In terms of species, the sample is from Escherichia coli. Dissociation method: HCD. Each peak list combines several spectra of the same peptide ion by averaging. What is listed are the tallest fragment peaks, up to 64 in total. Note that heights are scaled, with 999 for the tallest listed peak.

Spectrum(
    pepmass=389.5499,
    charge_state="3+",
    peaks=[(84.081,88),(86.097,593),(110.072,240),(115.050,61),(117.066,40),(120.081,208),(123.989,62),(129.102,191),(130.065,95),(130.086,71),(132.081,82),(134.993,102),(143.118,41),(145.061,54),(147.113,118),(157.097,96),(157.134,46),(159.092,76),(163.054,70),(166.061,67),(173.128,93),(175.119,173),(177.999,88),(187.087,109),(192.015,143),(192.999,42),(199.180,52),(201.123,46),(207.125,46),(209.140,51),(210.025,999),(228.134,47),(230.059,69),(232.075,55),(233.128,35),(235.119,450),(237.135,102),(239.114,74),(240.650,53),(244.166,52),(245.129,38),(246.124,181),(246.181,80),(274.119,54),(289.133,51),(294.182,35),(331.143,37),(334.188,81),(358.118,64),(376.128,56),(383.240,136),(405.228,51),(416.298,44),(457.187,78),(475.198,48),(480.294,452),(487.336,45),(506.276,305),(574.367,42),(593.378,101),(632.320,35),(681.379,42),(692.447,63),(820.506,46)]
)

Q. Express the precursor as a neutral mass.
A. In daltons, 1165.628, from (m/z − 1.00728) × 3.

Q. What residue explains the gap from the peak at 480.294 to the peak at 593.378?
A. Taking the difference yields 113.084, in agreement with leucine or isoleucine (L/I), residue mass 113.084.

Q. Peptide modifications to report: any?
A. No.

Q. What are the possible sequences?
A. VGSCGAVLPHVK (confidence 0.99)

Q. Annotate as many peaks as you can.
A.
- 86.097: L/I immonium
- 480.294: y4
- 110.072: H immonium
- 129.102: a2
- 383.240: y3
- 147.113: y1
- 593.378: y5
- 157.097: b2
- 84.081: K-NH3 immonium
- 334.188: int(PHV)
- 246.181: y2
- 457.187: b6-H2O
- 130.086: y1-NH3
- 692.447: y6
- 232.075: int(CGA)
- 240.650: y4++
- 475.198: b6
- 228.134: int(GAV)
- 820.506: y8
- 331.143: int(CGAV)

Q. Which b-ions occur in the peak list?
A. b2 and b6.

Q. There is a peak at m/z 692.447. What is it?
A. The identity of the m/z 692.447 peak is y6: the last 6 residues (VLPHVK), charge 1+.

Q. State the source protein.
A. Purine nucleoside phosphorylase DeoD-type (deoD, P0ABP8), residues 89 to 100.

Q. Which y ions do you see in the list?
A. y1, y2, y3, y4, y5, y6 and y8.